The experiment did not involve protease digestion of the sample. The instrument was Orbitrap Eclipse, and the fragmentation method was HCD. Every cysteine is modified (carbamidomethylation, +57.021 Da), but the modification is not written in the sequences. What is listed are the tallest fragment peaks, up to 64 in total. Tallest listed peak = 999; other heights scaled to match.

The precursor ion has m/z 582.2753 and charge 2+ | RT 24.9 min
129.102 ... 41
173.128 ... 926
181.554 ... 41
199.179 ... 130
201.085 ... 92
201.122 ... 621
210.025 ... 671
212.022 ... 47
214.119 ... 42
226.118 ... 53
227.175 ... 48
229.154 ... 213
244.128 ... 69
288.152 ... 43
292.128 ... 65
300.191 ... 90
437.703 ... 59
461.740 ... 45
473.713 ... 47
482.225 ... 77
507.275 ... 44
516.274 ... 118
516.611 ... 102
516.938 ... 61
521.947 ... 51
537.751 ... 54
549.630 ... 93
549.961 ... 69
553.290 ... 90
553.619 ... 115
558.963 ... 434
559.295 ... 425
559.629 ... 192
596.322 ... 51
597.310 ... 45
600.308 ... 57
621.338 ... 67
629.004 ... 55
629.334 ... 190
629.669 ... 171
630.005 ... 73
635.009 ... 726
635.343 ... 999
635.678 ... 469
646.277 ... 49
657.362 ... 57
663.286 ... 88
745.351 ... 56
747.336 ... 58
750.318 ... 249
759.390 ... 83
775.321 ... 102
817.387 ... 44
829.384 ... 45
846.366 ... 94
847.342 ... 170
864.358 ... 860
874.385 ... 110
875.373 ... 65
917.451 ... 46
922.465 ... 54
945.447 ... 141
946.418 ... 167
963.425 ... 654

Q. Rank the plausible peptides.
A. SLVNSRCQEA (firm)

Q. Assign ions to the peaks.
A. 663.286 -> y5+; 750.318 -> y6+; 864.358 -> y7+; 963.425 -> y8+; 482.225 -> y8++; 201.122 -> b2+; 300.191 -> b3+; 657.362 -> b6+; 817.387 -> b7+; 945.447 -> b8+; 537.751 -> b9++; 201.085 -> y2-H2O+; 847.342 -> y7-NH3+; 173.128 -> a2+

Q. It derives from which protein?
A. Cystatin-S (CST4, P01036), residues 132 to 141 (other genes whose proteins hold it: 1).